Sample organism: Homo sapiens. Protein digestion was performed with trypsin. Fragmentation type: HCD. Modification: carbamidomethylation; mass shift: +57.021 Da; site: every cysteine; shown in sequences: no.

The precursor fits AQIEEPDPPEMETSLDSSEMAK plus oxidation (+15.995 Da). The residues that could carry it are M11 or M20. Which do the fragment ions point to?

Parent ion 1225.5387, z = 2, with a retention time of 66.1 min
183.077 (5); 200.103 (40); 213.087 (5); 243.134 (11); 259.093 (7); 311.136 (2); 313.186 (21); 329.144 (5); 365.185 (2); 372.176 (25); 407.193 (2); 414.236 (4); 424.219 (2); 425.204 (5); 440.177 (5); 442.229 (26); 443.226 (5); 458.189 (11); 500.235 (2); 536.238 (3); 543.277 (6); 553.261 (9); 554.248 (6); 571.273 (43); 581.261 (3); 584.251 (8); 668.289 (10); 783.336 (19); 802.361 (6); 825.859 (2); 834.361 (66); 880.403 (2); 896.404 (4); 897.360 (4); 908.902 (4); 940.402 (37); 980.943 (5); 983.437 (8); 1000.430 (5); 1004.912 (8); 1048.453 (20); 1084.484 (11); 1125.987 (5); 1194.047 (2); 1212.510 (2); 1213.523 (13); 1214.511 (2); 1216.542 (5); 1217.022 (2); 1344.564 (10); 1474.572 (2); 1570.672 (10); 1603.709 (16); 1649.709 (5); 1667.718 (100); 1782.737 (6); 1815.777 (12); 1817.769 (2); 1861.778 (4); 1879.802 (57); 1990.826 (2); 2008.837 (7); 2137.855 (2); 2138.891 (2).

On the basis of y6 at 668.289, y10 at 1084.484 and y11 at 1213.523, the site that fits is M20, not M11. The modification is located at M20, i.e. AQIEEPDPPEMETSLDSSEM(+15.99)AK.

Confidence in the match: very high
Interpreted peaks: y3 = 365.185, y5 = 581.261, y6 = 668.289, y8 = 896.404, y9 = 983.437, y10 = 1084.484, y11 = 1213.523, y12 = 1344.564, y14 = 1570.672, y15²⁺ = 834.361, y16 = 1782.737, y17 = 1879.802, y17²⁺ = 940.402, y18 = 2008.837, y18²⁺ = 1004.912, y19 = 2137.855, y20²⁺ = 1125.987, b2 = 200.103, b3 = 313.186, b4 = 442.229, b5 = 571.273, b8 = 880.403, y15-CH4SO = 1603.709, y15-CH4SO²⁺ = 802.361, y17-H2O = 1861.778, y18-H2O = 1990.826, b2-NH3 = 183.077, b4-H2O = 424.219, b4-NH3 = 425.204, b5-H2O = 553.261, b5-NH3 = 554.248, a4 = 414.236, a5 = 543.277, parent-H2O²⁺ = 1216.542, parent-NH3²⁺ = 1217.022, int PD = 213.087, int IE = 243.134, int EE = 259.093, int IEE = 372.176, int PDPP = 407.193, int QIEE = 500.235, int PDPPE = 536.238